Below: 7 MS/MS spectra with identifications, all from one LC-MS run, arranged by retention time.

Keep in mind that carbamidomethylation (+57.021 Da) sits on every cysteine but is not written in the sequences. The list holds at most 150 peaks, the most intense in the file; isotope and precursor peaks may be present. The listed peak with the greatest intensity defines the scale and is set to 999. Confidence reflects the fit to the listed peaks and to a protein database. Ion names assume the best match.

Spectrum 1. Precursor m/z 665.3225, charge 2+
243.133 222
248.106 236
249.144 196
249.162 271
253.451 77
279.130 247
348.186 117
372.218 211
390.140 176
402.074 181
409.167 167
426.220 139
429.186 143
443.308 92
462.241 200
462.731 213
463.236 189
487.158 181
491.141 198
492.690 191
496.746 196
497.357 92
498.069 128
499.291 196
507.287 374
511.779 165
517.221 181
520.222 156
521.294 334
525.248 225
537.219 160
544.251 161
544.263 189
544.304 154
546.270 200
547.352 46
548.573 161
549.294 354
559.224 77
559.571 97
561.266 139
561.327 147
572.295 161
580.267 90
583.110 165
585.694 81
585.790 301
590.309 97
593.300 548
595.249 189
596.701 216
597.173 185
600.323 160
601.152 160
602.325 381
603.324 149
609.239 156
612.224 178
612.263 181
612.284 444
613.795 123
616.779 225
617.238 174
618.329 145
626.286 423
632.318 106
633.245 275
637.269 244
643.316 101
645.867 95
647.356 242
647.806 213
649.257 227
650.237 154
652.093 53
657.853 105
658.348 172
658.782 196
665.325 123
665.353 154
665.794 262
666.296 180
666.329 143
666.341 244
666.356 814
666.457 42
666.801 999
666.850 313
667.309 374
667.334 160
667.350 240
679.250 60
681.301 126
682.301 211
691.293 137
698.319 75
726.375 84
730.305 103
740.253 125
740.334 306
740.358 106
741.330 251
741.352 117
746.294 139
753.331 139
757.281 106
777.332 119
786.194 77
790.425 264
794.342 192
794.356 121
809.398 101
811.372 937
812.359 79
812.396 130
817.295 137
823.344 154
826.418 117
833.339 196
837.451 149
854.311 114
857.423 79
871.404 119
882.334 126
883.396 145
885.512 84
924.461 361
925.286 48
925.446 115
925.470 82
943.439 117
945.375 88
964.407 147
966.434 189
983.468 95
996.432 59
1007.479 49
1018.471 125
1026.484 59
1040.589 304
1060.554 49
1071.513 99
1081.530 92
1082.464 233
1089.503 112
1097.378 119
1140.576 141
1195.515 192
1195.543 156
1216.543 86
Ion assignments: b2 (243.133), y3 (426.220), y8^2 (462.731), y8^2 iso1 (463.236), y9^2 (544.263), b5-H2O (572.295), b5 (590.309), y5-NH3 (595.249), y5 (612.284), precursor^2 (665.325), y6 (740.334), y7-NH3 (794.356), y7 (811.372), y8 (924.461), y8 iso1 (925.470), b9 (1018.471), y10 (1216.543)
Ranking:
  IEYLAQGENHR, 99%
Theoretical neutral mass: 1328.6473 Da
Order taken from the database: G7-E8, H10-R11

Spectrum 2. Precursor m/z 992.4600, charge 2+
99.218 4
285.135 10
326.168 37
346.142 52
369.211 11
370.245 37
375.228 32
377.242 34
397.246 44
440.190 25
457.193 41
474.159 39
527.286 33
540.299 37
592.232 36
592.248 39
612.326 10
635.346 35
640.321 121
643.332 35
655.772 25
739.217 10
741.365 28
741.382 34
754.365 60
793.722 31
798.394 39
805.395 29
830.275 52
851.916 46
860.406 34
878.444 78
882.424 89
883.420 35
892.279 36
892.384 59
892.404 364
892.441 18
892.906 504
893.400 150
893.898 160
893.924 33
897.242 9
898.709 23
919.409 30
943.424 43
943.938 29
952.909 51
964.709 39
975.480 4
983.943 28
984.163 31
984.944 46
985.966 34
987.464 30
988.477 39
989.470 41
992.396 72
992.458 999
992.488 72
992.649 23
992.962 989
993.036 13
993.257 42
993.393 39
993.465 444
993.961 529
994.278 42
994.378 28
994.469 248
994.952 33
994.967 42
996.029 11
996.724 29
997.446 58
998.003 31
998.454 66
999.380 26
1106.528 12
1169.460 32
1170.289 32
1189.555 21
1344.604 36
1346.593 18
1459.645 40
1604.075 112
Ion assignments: internal PVE (326.168), y3 (375.228), b4 (397.246), a6 (612.326), b6 (640.321), b7 (741.382), y6 (754.365), y15-CH4SO^2 (860.406), y7 (882.424), y7 iso1 (883.420), y15^2 (892.404), y15^2 iso1 (892.906), y15^2 iso2 (893.400), y15^2 iso3 (893.898), precursor-NH3^2 (983.943), b9 (987.464), precursor^2 (992.458), precursor^2 iso1 (992.962), y8 (997.446), y8 iso1 (998.454), y11 (1344.604)
Ranking:
  VTPVENTM[+15.9949]VDQTDYSIR, 99%
Theoretical neutral mass: 1982.9255 Da
Order taken from the database: V1-T2, P3-V4, E5-N6, M8-V9, T12-Y14, S15-R17

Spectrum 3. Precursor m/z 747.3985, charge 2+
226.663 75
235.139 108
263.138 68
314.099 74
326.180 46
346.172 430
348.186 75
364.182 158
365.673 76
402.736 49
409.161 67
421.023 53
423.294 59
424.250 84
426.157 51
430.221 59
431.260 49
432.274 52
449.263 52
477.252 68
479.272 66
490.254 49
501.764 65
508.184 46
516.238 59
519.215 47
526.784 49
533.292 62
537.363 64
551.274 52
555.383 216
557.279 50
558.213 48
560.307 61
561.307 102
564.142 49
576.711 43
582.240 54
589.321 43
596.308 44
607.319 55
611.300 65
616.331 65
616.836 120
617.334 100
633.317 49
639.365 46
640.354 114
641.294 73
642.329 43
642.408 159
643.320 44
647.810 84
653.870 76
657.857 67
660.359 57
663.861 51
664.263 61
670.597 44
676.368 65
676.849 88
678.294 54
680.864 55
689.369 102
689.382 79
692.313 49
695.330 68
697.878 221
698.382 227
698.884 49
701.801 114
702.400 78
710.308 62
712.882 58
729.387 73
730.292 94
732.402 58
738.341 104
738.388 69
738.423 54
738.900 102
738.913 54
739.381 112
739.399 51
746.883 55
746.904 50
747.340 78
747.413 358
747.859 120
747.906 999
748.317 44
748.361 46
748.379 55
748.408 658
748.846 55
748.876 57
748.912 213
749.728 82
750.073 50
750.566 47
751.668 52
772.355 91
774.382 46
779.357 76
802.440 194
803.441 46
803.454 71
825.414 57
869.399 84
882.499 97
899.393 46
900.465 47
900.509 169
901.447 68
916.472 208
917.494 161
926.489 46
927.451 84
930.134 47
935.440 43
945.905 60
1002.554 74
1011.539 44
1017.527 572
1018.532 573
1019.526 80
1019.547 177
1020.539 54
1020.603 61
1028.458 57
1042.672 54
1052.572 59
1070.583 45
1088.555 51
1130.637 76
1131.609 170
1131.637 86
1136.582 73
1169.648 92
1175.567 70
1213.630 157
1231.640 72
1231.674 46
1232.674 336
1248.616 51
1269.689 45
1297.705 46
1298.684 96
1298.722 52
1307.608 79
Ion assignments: a2 (235.139), b2 (263.138), b3-H2O (346.172), b3 (364.182), y5 (555.383), b5-H2O (560.307), y11-H2O^2 (607.319), y11^2 (616.331), y6 (642.408), precursor-H2O^2 (738.388), y7 (802.440), y7 iso1 (803.441), y8 (916.472), y9 (1017.527), y9 iso1 (1018.532), y9 iso2 (1019.526), y11-H2O (1213.630), y11 (1231.674), b11 (1248.616)
Ranking:
  YVTITNCSPLVVK, 99%
Theoretical neutral mass: 1492.7960 Da
Order taken from the database: Y1-V2, P9-V11, V12-K13

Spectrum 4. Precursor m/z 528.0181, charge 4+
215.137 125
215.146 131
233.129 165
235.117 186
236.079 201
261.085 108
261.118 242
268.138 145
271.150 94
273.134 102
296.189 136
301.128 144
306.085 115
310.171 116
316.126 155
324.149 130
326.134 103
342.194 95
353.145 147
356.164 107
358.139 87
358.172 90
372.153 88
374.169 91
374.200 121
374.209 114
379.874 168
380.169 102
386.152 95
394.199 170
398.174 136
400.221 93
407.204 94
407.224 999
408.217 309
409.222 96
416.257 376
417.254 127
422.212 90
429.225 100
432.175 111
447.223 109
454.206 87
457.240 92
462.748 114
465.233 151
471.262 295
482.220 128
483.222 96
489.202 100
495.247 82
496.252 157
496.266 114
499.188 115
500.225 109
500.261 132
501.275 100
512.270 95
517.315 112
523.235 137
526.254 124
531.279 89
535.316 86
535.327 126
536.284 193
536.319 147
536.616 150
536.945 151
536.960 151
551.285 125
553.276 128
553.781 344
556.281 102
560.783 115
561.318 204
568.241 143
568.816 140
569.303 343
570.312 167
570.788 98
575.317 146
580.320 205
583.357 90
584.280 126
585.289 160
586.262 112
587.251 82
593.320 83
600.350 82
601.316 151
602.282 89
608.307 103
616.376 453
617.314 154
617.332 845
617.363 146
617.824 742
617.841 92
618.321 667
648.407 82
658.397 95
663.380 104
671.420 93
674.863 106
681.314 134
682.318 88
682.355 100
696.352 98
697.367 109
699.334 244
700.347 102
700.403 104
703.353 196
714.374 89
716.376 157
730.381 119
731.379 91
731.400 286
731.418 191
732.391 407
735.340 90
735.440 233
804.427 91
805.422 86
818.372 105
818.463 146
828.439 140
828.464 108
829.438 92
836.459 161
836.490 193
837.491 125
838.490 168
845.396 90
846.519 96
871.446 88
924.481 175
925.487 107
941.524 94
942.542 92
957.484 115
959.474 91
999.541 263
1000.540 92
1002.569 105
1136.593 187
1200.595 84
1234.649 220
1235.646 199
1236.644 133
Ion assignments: a2 (215.137), y2 (310.171), b3-H2O (356.164), internal MEP (358.139), b3 (374.169), y3 (407.224), internal YTSL (465.233), internal HYTS (489.202), y4 (535.327), y13^3 (536.284), y13^3 iso1 (536.616), y9^2 (568.816), internal PHYTS (586.262), y10^2 (617.332), y5 (648.407), y6 (735.440), y7-H2O (818.463), y7 (836.490), y7 iso1 (837.491), y8 (999.541), y8 iso1 (1000.540), y9 (1136.593)
Ranking:
  ELMEPYIPHYTSLKPYK, 99%
Theoretical neutral mass: 2108.0652 Da
Order taken from the database: E1-M3, P5-I7, Y16-K17

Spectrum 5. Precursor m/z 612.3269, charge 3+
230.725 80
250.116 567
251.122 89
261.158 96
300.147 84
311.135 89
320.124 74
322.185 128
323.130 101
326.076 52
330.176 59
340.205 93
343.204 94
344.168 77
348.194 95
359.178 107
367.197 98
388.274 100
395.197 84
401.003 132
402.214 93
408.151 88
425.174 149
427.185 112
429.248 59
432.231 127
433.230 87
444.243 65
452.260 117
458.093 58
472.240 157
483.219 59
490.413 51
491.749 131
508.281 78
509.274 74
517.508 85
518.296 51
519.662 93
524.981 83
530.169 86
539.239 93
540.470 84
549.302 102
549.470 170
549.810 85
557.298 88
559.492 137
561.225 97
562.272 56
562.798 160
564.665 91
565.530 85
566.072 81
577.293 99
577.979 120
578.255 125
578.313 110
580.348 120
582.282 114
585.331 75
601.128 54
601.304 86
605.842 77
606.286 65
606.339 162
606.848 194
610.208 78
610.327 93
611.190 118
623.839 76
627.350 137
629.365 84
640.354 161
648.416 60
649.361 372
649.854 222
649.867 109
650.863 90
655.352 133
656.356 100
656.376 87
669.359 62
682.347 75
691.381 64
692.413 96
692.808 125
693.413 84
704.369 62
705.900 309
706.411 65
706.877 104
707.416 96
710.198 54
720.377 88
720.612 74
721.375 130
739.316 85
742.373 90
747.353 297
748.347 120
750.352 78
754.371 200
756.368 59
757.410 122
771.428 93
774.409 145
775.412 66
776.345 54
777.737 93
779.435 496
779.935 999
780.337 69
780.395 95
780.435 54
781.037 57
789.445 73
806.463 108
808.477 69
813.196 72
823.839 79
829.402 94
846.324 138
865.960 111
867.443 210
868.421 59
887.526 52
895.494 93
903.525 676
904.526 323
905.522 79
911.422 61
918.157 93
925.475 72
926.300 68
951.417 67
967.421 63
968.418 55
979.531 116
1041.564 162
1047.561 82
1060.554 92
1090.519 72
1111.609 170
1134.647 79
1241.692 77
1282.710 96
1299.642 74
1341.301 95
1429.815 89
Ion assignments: a2 (250.116), internal SVAH (395.197), b3-NH3 (408.151), b3 (425.174), y8^2 (452.260), internal PNLFI (585.331), y11^2 (605.842), y12-H2O^2 (640.354), y12^2 (649.361), y12^2 iso1 (649.867), y6 (692.413), y6 iso1 (693.413), y13^2 (705.900), y14^2 (779.435), y7-NH3 (789.445), y7 (806.463), y8 (903.525), y8 iso1 (904.526), y8 iso2 (905.522), y10 (1111.609)
Ranking:
  NYFISVAHPNLFIATK, 90%
Theoretical neutral mass: 1833.9778 Da
Order taken from the database: N1-Y2, A7-H8, L11-K16

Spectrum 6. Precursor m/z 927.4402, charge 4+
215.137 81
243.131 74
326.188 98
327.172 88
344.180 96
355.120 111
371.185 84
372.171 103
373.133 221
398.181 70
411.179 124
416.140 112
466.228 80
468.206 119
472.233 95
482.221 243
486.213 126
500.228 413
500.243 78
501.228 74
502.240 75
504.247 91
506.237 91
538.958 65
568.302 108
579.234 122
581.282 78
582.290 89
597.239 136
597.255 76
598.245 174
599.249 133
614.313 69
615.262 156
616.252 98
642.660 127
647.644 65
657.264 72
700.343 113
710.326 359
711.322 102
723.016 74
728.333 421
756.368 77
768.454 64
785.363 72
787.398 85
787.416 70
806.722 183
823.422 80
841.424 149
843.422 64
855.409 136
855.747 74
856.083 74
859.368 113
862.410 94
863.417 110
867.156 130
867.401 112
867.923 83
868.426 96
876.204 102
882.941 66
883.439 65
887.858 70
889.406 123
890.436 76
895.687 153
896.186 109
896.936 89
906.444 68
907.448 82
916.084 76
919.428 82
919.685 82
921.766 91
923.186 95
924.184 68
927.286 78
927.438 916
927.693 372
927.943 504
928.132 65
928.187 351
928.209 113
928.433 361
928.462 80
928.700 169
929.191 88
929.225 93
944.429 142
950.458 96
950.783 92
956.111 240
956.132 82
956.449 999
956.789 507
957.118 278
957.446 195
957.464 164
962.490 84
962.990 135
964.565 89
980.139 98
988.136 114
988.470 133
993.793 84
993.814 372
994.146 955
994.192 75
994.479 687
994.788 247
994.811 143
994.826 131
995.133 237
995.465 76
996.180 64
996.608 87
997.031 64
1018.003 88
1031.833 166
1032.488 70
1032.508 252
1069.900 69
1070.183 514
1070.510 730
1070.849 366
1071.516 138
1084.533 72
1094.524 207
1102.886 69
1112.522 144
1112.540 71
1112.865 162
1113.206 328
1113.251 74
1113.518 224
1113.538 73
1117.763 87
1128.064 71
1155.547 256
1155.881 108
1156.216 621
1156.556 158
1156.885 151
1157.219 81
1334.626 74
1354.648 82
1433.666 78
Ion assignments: a2 (215.137), b2 (243.131), a3 (344.180), b3 (372.171), internal EGAD (373.133), b4-H2O (411.179), y8^2 (466.228), a5 (472.233), b5-H2O (482.221), internal PTASE (486.213), b5 (500.228), b5 iso1 (501.228), b6-H2O (597.255), b6 (615.262), a7 (700.343), b7-H2O (710.326), y19^3 (723.016), b7 (728.333), b8-H2O (823.422), b8 (841.424), y22^3 (855.409), y22^3 iso1 (855.747), y22^3 iso2 (856.083), y16-H2O^2 (896.936), precursor-NH3^4 (923.186), precursor^4 (927.438), precursor^4 iso1 (927.693), precursor^4 iso2 (927.943), precursor^4 iso3 (928.187), y25^3 (956.132), y17^2 (962.490), y17^2 iso1 (962.990), y26^3 (993.814), y26^3 iso1 (994.146), y26^3 iso2 (994.479), y26^3 iso3 (994.811), y18-H2O^2 (1018.003), y9 (1032.508), y30^3 (1112.540), y31^3 (1155.547), y31^3 iso1 (1155.881), y25^2 (1433.666)
Ranking:
  ELEGADILSNTFYSNELHTPLQTTTRPTASEDR, 90%
Theoretical neutral mass: 3705.7758 Da
Order taken from the database: E1-L2, G4-A5, S9-T11, F12-S14, N15-E16, L17-T24, R26-R33

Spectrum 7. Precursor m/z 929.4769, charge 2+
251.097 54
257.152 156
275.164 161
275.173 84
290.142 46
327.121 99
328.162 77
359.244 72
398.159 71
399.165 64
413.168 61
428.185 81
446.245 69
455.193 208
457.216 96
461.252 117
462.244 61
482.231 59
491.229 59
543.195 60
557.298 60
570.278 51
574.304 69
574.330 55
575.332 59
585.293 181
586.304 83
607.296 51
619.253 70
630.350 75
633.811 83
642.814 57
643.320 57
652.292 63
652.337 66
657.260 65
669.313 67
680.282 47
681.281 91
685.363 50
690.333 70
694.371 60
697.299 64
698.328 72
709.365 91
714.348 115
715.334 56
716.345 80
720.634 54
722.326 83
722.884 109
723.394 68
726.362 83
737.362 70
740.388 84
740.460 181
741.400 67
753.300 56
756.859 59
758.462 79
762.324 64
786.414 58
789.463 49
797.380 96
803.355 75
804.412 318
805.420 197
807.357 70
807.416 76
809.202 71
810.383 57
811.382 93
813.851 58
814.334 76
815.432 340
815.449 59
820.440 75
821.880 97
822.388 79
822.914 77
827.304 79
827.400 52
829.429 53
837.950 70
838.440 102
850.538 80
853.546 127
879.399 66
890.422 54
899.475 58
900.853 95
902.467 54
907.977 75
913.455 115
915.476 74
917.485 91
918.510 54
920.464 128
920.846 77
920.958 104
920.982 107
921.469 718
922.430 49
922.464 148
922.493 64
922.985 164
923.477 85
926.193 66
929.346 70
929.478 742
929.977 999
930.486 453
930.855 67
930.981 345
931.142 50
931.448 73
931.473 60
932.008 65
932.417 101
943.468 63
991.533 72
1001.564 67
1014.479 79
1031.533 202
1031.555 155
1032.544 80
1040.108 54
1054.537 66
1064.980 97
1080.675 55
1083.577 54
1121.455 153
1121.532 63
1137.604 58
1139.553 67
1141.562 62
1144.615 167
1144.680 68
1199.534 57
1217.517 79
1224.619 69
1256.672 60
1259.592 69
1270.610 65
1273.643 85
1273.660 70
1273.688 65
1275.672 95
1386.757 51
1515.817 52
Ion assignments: y2 (275.173), b4-NH3 (455.193), y3 (461.252), y4-NH3 (557.298), y4 (574.330), b5 (585.293), y5-H2O (685.363), b6 (714.348), y6-H2O (786.414), y6 (804.412), y6 iso1 (805.420), precursor-NH3^2 (920.982), y8 (1031.555), b9 (1054.537), b10-H2O (1137.604), y9 (1144.615), y10-NH3 (1256.672), y10 (1273.688), y11 (1386.757)
Ranking:
  QNTQLELNITELWQK, 90%
Theoretical neutral mass: 1856.9632 Da
Order taken from the database: Q1-Q4, N8-I9, T10-E11, Q14-K15

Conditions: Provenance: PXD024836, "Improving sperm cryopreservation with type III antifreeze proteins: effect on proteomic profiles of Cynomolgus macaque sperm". The study asks how antifreeze protein III (AFP III) protects cynomolgus macaque sperm during cryopreservation. Sperm proteomes of three groups were compared: fresh sperm, sperm frozen-thawed without AFP III, and sperm frozen-thawed with 0.1 µg/ml AFP III. The sample: organism: Macaca fascicularis; material: sperm. The protease here was trypsin. Mass spectrometer: timsTOF Pro.